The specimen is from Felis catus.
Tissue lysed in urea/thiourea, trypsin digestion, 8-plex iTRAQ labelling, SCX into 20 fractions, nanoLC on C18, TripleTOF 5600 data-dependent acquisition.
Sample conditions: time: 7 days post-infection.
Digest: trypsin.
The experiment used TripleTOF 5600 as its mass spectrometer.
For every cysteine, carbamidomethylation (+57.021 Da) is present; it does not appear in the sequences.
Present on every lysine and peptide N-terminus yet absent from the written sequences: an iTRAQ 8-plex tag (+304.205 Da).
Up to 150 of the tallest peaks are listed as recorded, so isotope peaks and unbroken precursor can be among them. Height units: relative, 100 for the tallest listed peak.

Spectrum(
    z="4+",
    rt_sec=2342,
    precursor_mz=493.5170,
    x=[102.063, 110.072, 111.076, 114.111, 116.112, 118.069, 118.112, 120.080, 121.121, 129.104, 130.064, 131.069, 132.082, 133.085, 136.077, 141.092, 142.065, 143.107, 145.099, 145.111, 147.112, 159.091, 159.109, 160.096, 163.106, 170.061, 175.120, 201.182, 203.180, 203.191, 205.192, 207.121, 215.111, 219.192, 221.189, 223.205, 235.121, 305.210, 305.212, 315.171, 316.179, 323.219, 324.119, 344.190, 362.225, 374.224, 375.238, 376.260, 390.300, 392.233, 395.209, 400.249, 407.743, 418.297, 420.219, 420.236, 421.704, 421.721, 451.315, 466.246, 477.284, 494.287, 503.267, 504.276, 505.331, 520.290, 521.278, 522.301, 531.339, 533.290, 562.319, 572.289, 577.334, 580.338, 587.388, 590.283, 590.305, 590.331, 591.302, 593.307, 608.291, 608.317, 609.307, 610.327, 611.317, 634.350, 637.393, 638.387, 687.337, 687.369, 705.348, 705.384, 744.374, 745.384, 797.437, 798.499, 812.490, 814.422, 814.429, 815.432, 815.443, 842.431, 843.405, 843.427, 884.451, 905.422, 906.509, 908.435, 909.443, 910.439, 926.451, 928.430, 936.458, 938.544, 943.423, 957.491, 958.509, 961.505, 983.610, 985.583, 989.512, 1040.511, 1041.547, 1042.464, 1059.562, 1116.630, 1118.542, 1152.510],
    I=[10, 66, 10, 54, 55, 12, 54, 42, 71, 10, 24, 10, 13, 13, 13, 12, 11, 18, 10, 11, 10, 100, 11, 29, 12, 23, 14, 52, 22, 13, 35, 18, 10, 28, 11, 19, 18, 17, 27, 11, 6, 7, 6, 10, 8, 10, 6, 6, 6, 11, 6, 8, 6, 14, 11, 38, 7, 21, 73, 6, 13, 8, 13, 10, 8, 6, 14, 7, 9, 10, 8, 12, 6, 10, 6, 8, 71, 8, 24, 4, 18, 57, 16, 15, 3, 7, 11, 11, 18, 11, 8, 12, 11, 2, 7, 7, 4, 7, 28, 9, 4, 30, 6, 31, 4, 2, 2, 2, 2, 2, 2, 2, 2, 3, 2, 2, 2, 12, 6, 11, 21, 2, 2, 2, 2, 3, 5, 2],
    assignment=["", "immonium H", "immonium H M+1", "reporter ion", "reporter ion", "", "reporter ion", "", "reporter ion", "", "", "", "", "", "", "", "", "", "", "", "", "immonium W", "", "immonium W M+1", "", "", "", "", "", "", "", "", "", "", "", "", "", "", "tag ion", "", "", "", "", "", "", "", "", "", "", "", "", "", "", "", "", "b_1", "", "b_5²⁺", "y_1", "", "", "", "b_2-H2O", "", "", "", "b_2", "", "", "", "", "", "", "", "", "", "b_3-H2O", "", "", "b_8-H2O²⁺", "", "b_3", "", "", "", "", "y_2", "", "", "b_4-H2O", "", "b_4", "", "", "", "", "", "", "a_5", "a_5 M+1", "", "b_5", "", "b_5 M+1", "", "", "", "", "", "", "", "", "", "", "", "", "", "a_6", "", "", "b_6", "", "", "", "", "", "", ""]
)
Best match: DTSPHFLTMWK
Assignment confidence: almost certain
Also possible: none found
Matched intensity: 47%; Backbone bonds with an ion: 8 of 10; Protein: Ig-like domain-containing protein (HLA-DRB1, A0ABI7Z8C4); Residues the ladder does not order: L7-M9